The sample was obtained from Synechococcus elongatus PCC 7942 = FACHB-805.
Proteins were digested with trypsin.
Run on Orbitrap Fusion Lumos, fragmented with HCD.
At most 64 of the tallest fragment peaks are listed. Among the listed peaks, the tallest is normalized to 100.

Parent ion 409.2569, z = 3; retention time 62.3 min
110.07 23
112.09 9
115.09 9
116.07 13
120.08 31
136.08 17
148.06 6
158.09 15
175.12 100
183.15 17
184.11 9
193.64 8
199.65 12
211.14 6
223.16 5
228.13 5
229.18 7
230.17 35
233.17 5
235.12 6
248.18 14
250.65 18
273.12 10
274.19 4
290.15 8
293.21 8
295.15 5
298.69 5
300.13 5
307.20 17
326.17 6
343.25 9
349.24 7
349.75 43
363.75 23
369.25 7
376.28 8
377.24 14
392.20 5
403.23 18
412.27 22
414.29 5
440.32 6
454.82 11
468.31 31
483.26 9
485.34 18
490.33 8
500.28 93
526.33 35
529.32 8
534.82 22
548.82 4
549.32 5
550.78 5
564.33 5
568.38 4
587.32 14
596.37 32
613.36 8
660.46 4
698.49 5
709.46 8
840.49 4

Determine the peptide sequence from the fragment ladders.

In neutral form, the 3+ precursor at m/z 409.2569 has a mass of 1224.749 Da.

y series, read from the C-terminus, starting from water plus a proton (19.018):
y1 175.12: +156.10 = R
y2 290.15: +115.03 = D
y3 403.23: +113.08 = L/I
y4 500.28: +97.05 = P
y5 613.36: +113.08 = L/I
y7 840.49: +227.13 = a mass that would fit A + R, or L/I + N, or Q + V
Last y -> MH+ (whole peptide): 385.27 = R with the terminal +229.16

From these steps alone: [TMT6plex]-R[227.13]LPLDR. Mass does not tell L from I, so L stands for either.

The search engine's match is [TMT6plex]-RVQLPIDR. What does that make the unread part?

227.13 Da is VQ, whose residues add up to 227.127.
Whole peptide: calculated 1224.751 Da, measured 1224.749.

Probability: 99%
Explained peaks: 112.09 imm(R-17), 158.09 y1-17, 175.12 y1, 183.15 int LP-28, 193.64 b1^2, 211.14 int LP, 228.13 int VQ, 230.17 intact tag, 250.65 y4^2, 273.12 y2-17, 290.15 y2, 298.69 b3-17^2, 307.20 b3^2, 326.17 int PID, 363.75 b4^2, 403.23 y3, 412.27 b5^2, 468.31 b2-17, 483.26 y4-17, 485.34 b2, 500.28 y4, 526.33 b7^2, 596.37 b3-17, 613.36 y5, 709.46 b4-17, 840.49 y7